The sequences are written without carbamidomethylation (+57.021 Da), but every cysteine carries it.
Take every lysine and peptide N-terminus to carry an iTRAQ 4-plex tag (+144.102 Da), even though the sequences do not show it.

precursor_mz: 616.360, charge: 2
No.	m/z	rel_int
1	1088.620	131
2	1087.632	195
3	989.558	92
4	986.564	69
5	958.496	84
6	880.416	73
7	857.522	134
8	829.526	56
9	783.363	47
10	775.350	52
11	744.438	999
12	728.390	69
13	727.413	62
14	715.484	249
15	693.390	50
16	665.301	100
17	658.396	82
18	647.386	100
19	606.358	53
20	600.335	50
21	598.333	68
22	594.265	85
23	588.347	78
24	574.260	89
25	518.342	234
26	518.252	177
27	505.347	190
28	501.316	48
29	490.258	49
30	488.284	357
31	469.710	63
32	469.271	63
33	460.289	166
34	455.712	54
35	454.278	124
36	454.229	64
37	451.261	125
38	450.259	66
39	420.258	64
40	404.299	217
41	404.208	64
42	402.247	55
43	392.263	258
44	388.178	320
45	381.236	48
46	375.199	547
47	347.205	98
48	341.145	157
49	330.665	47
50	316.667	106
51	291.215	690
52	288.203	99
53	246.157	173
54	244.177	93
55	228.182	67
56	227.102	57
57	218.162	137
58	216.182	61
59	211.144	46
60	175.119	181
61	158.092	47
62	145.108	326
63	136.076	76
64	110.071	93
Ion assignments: 291.215: y1 | 404.299: y2 | 518.342: y3 | 647.386: y4 | 744.438: y5 | 857.522: y6 | 986.564: y7 | 246.157: b1 | 375.199: b2 | 488.284: b3 | 501.316: y3-NH3 | 727.413: y5-NH3 | 420.258: y6-H2O++ | 218.162: a1 | 347.205: a2 | 460.289: a3 | 211.144: int(LP) | 227.102: int(PE) | 341.145: int(PEN) | 454.229: int(LPEN) | 145.108: intact tag
Best candidate: TELPENLK
Est. probability: 99%
Mods: only the fixed ones | Molecular formula: C49[13C]6H94N12[15N]2O17 | Backbone bonds with an ion: 7 of 7 | Residues the ladder does not order: none

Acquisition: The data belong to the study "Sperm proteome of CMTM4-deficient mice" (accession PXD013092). The sample was obtained from Mus musculus. Sample conditions: material: sperm; itraq mix: Cmtm4 knockout and wild type. Digest: trypsin. Source instrument: Q Exactive.